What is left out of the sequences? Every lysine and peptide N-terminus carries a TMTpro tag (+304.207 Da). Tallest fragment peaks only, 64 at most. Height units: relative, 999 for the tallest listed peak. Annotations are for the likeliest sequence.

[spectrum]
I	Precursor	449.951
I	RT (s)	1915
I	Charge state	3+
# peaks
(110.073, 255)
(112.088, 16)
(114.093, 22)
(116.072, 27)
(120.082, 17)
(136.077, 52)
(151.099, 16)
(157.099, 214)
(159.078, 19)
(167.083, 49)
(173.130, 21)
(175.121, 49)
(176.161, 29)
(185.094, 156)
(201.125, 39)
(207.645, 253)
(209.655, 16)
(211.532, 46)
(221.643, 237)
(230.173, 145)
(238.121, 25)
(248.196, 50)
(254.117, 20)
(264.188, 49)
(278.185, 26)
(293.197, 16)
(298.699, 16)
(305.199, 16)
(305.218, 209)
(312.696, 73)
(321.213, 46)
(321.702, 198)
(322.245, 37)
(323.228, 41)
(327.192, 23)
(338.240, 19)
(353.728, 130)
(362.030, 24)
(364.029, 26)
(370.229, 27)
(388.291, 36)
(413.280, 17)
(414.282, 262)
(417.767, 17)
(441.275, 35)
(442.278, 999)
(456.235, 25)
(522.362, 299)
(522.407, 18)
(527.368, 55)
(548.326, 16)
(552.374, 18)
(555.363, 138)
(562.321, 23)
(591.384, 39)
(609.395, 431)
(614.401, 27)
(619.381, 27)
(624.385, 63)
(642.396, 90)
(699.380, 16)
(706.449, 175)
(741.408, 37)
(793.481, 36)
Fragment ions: 522.362 [y2 +AK] | 609.395 [y3 +S] | 305.199 [y3^2+] | 706.449 [y4 +P] | 353.728 [y4^2+] | 793.481 [y5 +S] | 442.278 [b1 +H] | 221.643 [b1^2+] | 555.363 [b2 +I] | 278.185 [b2^2+] | 642.396 [b3 +S] | 321.702 [b3^2+] | 370.229 [b4^2+ +P] | 591.384 [y3-18] | 624.385 [b3-18] | 312.696 [b3-18^2+] | 414.282 [a1] | 527.368 [a2] | 614.401 [a3] | 157.099 [int. SP-28] | 159.078 [int. SA] | 167.083 [int. SP-18] | 173.130 [int. IS-28] | 185.094 [int. SP] | 201.125 [int. IS] | 110.073 [Imm-H] | 305.218 [tag ion]
Likeliest peptide: HISPSAK
Assignment confidence: 0.90
Mods: only the fixed ones
Molecular formula: C48[13C]14H104N12[15N]4O16
Share of listed intensity explained: 76%
Backbone bonds with an ion: 5 of 6
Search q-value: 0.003
Protein match: Neuronal growth regulator 1 (Negr1, Q80Z24)
Residues: 168-174
Observed mass: 1346.831 Da

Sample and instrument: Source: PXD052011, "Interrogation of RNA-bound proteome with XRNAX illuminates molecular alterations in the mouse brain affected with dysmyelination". organism=Mus musculus. The sample: material: whole brain. Protease used: trypsin. Fragmentation was carried out by HCD, with Q Exactive HF-X as the instrument.